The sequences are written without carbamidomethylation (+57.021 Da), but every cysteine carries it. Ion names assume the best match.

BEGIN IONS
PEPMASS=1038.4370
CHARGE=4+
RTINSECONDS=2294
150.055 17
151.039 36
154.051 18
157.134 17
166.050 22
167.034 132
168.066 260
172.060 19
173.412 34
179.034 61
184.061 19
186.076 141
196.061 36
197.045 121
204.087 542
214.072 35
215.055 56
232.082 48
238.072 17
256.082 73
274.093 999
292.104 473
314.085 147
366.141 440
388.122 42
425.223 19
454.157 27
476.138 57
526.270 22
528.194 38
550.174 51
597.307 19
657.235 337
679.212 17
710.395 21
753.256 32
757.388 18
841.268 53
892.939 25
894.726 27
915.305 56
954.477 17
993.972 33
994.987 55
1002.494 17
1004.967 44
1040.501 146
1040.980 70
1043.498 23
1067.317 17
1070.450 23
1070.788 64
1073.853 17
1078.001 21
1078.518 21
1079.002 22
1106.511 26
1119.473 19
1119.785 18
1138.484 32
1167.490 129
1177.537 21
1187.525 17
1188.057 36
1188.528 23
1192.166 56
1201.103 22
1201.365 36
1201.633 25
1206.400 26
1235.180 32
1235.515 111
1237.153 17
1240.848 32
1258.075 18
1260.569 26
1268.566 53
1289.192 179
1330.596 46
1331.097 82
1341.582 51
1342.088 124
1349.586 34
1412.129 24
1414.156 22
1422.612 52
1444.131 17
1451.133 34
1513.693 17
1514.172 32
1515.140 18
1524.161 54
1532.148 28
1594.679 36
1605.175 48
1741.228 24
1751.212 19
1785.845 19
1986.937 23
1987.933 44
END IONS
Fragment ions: -
Leading candidate: no confident match

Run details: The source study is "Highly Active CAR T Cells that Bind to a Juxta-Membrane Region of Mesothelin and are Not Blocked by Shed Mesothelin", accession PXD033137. The analysed material came from Homo sapiens. Recorded for this sample: extract: anti-MSLN affinity-purified shed MSLN, trypsin digest; fraction: fraction 2. The sample was digested using trypsin. Spectra from Orbitrap Fusion.